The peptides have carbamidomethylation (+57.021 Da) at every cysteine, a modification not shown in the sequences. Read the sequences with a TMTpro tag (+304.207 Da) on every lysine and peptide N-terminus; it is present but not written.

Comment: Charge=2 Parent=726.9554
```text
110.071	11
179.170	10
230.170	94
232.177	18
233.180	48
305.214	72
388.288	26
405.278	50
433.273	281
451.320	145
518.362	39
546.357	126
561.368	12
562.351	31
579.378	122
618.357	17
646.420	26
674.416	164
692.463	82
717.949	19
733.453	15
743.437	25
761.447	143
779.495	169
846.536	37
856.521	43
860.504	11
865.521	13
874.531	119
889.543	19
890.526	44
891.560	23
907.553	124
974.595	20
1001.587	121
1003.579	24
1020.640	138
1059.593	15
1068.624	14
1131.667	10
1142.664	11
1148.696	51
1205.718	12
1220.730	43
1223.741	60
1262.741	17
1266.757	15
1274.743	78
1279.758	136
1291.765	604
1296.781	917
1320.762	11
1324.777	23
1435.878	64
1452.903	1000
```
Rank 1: QIQSLQK
Match probability: 0.99
Other possibilities: -
Modified residues: only the fixed ones; Molecular formula: C52[13C]14H115N13[15N]4O18; Precursor mass error: +0.4 ppm; Explained intensity: 55%; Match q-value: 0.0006; Order not fixed by the main ion series: none
Peak assignments:
305.214	whole tag
405.278	a(1)
433.273	b(1)
451.320	y(1)
518.362	a(2)
546.357	b(2)
561.368	y(2)-H2O
562.351	y(2)-NH3
579.378	y(2)
646.420	a(3)
674.416	b(3)
692.463	y(3)
717.949	p-H2O++
733.453	a(4)
743.437	b(4)-H2O
761.447	b(4)
779.495	y(4)
846.536	a(5)
856.521	b(5)-H2O
874.531	b(5)
889.543	y(5)-H2O
890.526	y(5)-NH3
907.553	y(5)
1020.640	y(6)
1452.903	p

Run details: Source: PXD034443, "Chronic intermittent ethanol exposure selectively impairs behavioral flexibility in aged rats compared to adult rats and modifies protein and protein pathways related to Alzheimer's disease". The specimen is from Rattus norvegicus. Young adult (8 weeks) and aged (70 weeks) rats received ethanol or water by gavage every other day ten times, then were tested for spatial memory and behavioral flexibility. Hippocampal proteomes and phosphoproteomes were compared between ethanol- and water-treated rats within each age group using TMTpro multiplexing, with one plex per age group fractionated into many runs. Experimental condition: material: hippocampus; time: young adult (8 weeks old at start); tmt mix: ethanol gavage and water gavage rats; fraction: 10. Enzyme used for proteolysis: trypsin. Instrument | Q Exactive HF.